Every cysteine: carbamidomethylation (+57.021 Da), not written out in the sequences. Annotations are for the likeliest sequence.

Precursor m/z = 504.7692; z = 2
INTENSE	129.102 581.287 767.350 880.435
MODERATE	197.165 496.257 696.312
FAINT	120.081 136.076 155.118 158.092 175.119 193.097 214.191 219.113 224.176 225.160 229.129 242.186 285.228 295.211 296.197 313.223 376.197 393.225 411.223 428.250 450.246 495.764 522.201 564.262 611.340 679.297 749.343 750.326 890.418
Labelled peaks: 175.119 -> y1 +R; 393.225 -> y3 +FA; 450.246 -> y4 +G; 581.287 -> y5 +M; 696.312 -> y6 +D; 767.350 -> y7 +A; 880.435 -> y8 +I; 242.186 -> b2 +KI; 313.223 -> b3 +A; 428.250 -> b4 +D; 158.092 -> y1-NH3; 229.129 -> y2-NH3; 376.197 -> y3-NH3; 564.262 -> y5-NH3; 749.343 -> y7-H2O; 750.326 -> y7-NH3; 224.176 -> b2-H2O; 225.160 -> b2-NH3; 295.211 -> b3-H2O; 296.197 -> b3-NH3; 411.223 -> b4-NH3; 214.191 -> a2; 285.228 -> a3; 495.764 -> parent-H2O^2; 496.257 -> parent-NH3^2; 219.113 -> internal FA; 120.081 -> imm F
Match: KIADMGFAR
Conf.: 99%
Monoisotopic mass: 1007.5222 Da
Cleavages seen: 7 of 8
Observed mass: 1007.524 Da

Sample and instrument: Material from Homo sapiens was analysed. Fragmented by HCD.